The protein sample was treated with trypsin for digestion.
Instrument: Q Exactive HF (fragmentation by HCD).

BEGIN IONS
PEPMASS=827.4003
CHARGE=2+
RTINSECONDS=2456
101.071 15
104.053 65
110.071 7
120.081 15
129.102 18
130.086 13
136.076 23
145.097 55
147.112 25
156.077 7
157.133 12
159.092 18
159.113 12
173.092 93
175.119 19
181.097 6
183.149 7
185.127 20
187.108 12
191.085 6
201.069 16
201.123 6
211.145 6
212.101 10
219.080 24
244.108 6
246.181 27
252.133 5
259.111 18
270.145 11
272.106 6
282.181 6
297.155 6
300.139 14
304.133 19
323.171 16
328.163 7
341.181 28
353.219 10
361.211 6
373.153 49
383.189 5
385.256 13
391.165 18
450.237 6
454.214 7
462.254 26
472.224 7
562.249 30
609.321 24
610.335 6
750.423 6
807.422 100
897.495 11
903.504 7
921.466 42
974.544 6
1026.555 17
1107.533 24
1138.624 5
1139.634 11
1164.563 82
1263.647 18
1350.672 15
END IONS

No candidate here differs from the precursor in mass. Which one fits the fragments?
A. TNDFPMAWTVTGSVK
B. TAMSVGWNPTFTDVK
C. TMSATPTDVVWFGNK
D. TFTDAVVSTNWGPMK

TAMSVGWNPTFTDVK (B). Matched b and y fragment ions: 2 for A, 14 for B, 3 for C and 1 for D.

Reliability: 0.99
Peaks accounted for: y7 = 807.42, b2 = 173.09, y10 = 1164.56, M immonium = 104.05, a2 = 145.10, b4-18 = 373.15, y8 = 921.47, int(PTFTD) = 562.25, y2 = 246.18, y4 = 462.25, y1 = 147.11, y5 = 609.32, int(MS) = 219.08, y9 = 1107.53, b3 = 304.13, y1-18 = 129.10, W immonium = 159.09, y11 = 1263.65, b4 = 391.17, int(MS-18) = 201.07, y12 = 1350.67, F immonium = 120.08, y1-17 = 130.09, int(SV-28) = 159.11, int(SV) = 187.11, int(NP) = 212.10, b5-18 = 472.22, int(GW) = 244.11, y3 = 361.21, int(MS-28) = 191.09